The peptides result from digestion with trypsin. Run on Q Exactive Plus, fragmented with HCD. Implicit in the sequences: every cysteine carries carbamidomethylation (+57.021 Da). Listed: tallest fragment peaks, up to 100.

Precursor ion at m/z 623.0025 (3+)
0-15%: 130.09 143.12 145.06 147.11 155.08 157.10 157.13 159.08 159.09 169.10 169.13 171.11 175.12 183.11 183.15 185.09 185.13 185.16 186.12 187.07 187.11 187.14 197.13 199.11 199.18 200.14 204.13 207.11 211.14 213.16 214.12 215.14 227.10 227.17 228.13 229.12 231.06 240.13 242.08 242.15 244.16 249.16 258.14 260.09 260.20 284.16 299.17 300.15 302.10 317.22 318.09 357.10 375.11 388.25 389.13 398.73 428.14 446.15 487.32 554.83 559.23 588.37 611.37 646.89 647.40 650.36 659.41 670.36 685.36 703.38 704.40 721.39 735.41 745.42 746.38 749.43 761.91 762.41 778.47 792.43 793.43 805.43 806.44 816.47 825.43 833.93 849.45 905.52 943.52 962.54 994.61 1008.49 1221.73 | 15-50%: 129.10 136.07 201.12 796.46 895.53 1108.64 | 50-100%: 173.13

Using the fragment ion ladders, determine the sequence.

Precursor m/z 623.0025 at 3+ works out to 1865.986 Da neutral mass.

Starting from water plus a proton (19.018), the y series reads from the C-terminus:
y1 147.11: +128.09 = K
y2 260.20: +113.09 = L/I
y3 317.22: +57.02 = G
y4 388.25: +71.03 = A
y5 487.32: +99.07 = V
y6 588.37: +101.05 = T
y7 659.41: +71.04 = A
y8 796.46: +137.05 = H
y9 895.53: +99.07 = V
y10 994.61: +99.08 = V
y11 1108.64: +114.03 = N
y12 1221.73: +113.09 = L/I
Beyond the last y ion, up to the whole peptide (MH+): 645.26 = a gap, not read here

b fragments, read from the N-terminus, starting with one proton (1.007):
b2 201.12: +200.11 = a gap (could be L/I + S, or T + V, in either order)
b3 258.14: +57.02 = G

Joining the ladders at b 258.14 and y 1221.73: 388.13 = a gap, not read here

So far the sequence reads (200.11 Da)G(388.13 Da)LNVVHATVAGLK, with masses in place of the unread parts. Leu and Ile weigh the same, so both are written L.

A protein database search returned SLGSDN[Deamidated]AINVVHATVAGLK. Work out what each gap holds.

The gap of 200.11 is SL, calculated 200.116.
The gap of 388.13 is SDN[Deamidated]A, calculated 388.123.
Total: 1865.985 Da calculated, 1865.986 Da from the precursor.

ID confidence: 0.98
Peaks accounted for: 129.10 = y1-H2O | 130.09 = y1-NH3 | 143.12 = int. LG-CO | 145.06 = int. GS | 147.11 = y1 | 157.13 = int. AI-CO | 159.08 = int. N[Deamidated]A-CO | 171.11 = int. LG | 173.13 = a2 | 183.11 = b2-H2O | 185.13 = int. AI | 186.12 = y4-NH3(2+) | 187.07 = int. N[Deamidated]A | 200.14 = int. IN-CO | 201.12 = b2 | 214.12 = int. NV | 228.13 = int. IN | 231.06 = int. DN[Deamidated] | 240.13 = b3-H2O | 242.08 = int. GSD-H2O | 242.15 = int. AGL | 244.16 = y5(2+) | 258.14 = b3 | 260.09 = int. GSD | 260.20 = y2 | 299.17 = int. AIN | 300.15 = int. N[Deamidated]AI | 302.10 = int. DN[Deamidated]A | 317.22 = y3 | 318.09 = int. SDN[Deamidated] | 375.11 = int. GSDN[Deamidated] | 388.25 = y4 | 389.13 = int. SDN[Deamidated]A | 398.73 = y8(2+) | 487.32 = y5 | 554.83 = y11(2+) | 588.37 = y6 | 611.37 = y12(2+) | 646.89 = y13(2+) | 659.41 = y7 | 704.40 = y14(2+) | 761.91 = y15(2+) | 762.41 = y15(2+)+i | 778.47 = y8-H2O | 796.46 = y8 | 805.43 = y16(2+) | 825.43 = y17-NH3(2+) | 833.93 = y17(2+) | 895.53 = y9 | 994.61 = y10 | 1108.64 = y11 | 1221.73 = y12